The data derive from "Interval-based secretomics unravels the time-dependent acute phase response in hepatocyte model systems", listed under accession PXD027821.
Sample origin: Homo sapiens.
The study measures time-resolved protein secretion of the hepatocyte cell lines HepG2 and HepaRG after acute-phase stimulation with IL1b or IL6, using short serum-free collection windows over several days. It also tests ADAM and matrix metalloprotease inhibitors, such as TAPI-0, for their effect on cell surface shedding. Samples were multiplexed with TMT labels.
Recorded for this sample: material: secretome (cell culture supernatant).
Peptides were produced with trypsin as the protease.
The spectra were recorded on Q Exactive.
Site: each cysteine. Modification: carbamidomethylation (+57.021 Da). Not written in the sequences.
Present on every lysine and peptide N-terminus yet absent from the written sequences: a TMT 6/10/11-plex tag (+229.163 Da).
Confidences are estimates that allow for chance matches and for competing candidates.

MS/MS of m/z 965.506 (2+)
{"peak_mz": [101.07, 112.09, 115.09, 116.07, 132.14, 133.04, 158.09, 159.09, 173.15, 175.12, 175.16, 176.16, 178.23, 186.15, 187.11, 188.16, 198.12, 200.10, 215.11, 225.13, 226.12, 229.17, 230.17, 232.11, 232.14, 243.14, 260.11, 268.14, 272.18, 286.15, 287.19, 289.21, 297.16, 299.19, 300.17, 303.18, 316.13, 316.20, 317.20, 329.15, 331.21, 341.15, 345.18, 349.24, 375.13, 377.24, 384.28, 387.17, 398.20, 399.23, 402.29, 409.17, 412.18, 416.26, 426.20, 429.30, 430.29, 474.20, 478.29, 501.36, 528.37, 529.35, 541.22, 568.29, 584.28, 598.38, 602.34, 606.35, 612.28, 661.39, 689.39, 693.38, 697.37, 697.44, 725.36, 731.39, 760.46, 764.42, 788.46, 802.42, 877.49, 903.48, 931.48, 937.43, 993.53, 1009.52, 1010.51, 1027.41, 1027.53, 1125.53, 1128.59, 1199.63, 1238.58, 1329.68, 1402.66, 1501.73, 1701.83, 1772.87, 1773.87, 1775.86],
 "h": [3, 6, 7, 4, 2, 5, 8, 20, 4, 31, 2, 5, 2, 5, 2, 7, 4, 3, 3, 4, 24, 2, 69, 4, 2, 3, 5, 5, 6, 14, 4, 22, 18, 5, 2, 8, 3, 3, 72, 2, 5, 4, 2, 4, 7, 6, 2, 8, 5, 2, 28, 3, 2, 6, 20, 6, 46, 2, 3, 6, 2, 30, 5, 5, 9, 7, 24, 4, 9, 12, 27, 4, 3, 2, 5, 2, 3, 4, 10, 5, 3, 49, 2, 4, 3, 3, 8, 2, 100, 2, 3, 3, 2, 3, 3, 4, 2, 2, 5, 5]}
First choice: SIVCVDPQAEWIQR (0.99)
Calculated monoisotopic mass: 1928.9981 Da; Share of listed intensity explained: 80%; Cleavages seen: 12 of 13; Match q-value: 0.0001; Protein: C-X-C motif chemokine 13 (CXCL13, O43927); Organism: Homo sapiens; Neutral mass: 1928.997 Da
Fragment annotation: 101.07 -> immonium Q, 112.09 -> immonium R-17, 133.04 -> immonium C(cam), 158.09 -> y1-17, 159.09 -> immonium W, 175.12 -> y1, 198.12 -> int PQ-28, 200.10 -> int QA, 226.12 -> int PQ, 230.17 -> whole tag, 232.11 -> int VC-28, 260.11 -> int VC, 272.18 -> int WI-28, 286.15 -> y2-17, 289.21 -> a1, 297.16 -> int PQA, 300.17 -> int WI, 303.18 -> y2, 316.13 -> int EW, 317.20 -> b1, 329.15 -> int QAE, 341.15 -> int DPQ, 375.13 -> int CVD, 387.17 -> int AEW, 399.23 -> y3-17, 402.29 -> a2, 412.18 -> int DPQA, 416.26 -> y3, 426.20 -> int PQAE, 430.29 -> b2, 474.20 -> int VCVD, 501.36 -> a3, 529.35 -> b3, 602.34 -> y4, 612.28 -> int PQAEW, 661.39 -> a4, 689.39 -> b4, 725.36 -> int PQAEWI, 731.39 -> y5, 760.46 -> a5, 788.46 -> b5, 802.42 -> y6, 903.48 -> b6, 1009.52 -> y8-18, 1010.51 -> y8-17, 1027.53 -> y8, 1125.53 -> y9-17, 1128.59 -> b8, 1199.63 -> b9